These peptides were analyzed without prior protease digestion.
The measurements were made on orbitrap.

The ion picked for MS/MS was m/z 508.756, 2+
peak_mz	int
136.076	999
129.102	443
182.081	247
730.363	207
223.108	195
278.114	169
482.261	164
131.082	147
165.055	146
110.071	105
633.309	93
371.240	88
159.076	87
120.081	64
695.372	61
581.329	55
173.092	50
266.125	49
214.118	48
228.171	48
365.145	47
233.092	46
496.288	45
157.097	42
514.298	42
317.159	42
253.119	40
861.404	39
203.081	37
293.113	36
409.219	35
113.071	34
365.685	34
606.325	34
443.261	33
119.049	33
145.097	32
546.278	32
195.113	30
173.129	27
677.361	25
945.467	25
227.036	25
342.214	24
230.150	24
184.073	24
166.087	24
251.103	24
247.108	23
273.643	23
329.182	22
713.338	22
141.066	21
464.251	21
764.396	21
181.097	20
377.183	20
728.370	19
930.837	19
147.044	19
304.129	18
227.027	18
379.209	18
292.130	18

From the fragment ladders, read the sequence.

In neutral form, the 2+ precursor at m/z 508.756 has a mass of 1015.497 Da.

The y ladder begins at 19.018 (water plus a proton) and is read from the C-terminus:
y1 182.081: +163.063 = Y
y2 253.119: +71.038 = A
y4 482.261: +229.142 = maybe K + T; order not shown
y5 581.329: +99.068 = V
y6 695.372: +114.043 = N
y8 945.467: +250.095 = maybe C + F, or S + Y; order not shown
How far from the last y ion to MH+? 71.04 = A

For the b series, read from the N-terminus and start from a proton (1.007):
b2 159.076: +158.069 = maybe A + S, or G + T; order not shown
b? 764.396: +605.320 = a gap, not read here
Whole peptide (MH+, less water) minus the last b ion: 234.10 = maybe A + Y, or F + S, or H + P; order not shown

Between the cleavages of b 159.076 and y 945.467, by the precursor mass: 87.03 = S
Between the cleavages of b 159.076 and y 695.372, by the precursor mass: 163.06 = Y

Together the steps give ASYNV<229.142>AY, with each open stretch written as its mass.

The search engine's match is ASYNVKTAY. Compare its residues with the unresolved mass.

The gap of 229.142 is KT, calculated 229.143.
Peptide mass: 1015.497 Da (calculated).

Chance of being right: 99%
Peaks accounted for:
- 131.082: a2
- 136.076: Imm-Y
- 141.066: b2-H2O
- 145.097: internal-TA-CO
- 159.076: b2
- 173.092: internal-TA
- 182.081: y1
- 214.118: internal-NV
- 223.108: internal-SY-CO
- 228.171: internal-VK
- 230.150: internal-KT
- 233.092: internal-SY-H2O
- 251.103: internal-SY
- 253.119: y2
- 278.114: internal-YN
- 304.129: b3-H2O
- 342.214: internal-NVK
- 365.145: internal-SYN
- 377.183: internal-YNV
- 443.261: internal-NVKT
- 464.251: y4-H2O
- 482.261: y4
- 581.329: y5
- 677.361: y6-H2O
- 695.372: y6
- 764.396: b7
- 945.467: y8